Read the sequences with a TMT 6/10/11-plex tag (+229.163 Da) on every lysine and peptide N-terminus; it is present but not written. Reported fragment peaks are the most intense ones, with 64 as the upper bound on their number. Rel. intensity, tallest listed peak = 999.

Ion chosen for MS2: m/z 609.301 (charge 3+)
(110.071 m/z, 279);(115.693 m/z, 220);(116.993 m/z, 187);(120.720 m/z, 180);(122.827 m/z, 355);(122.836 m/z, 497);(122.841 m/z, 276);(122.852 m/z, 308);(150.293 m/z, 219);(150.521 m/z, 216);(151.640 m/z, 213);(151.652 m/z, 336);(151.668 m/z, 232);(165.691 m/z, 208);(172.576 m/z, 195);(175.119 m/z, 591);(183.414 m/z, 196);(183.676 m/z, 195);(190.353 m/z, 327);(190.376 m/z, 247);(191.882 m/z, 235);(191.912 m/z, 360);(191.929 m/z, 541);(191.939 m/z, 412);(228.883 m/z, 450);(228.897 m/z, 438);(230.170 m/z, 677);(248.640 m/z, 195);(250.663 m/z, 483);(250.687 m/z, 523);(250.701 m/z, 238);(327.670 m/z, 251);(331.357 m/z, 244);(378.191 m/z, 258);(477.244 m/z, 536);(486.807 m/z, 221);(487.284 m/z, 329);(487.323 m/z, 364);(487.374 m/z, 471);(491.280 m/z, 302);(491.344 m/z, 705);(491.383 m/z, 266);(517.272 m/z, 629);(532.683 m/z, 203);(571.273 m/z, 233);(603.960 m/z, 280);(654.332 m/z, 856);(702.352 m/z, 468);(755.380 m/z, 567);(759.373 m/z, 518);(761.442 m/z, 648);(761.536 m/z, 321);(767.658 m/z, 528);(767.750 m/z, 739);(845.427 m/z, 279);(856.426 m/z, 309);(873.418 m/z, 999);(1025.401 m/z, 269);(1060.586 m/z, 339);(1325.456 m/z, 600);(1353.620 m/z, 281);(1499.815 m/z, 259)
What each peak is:
175.119 → y1 +R
517.272 → y4 +LND
654.332 → y5 +H
327.670 → y5++
755.380 → y6 +T
378.191 → y6++
856.426 → y7 +T
477.244 → y8++ +P
702.352 → b4
759.373 → b5 +G
873.418 → b6 +N
845.427 → a6
110.071 → imm H
230.170 → cleaved tag
Best hit: LDEDGNPTTHLNDR, very high
Mods: only the fixed ones
Formula: C72[13C]4H121N22[15N]O29
Theoretical neutral mass: 1824.8805 Da
Cleavages seen: 8 of 13
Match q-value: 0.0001
Species: Lacticaseibacillus rhamnosus
Precursor neutral mass: 1824.881 Da
Order not shown by the fragments: L1-D4, L11-D13

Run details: Sample: Lacticaseibacillus rhamnosus. Sample conditions: strain: BS-Pro-8 (KCTC 15876BP); material: bacterial vesicles (extracellular vesicles and cell-derived vesicles, pooled); method: TMT 6-plex, nano-LC C18, Orbitrap Exploris 480; tmt channels: extracellular vesicles and cell-derived vesicles. Digestion of the proteins employed trypsin. How were the ions fragmented? By HCD.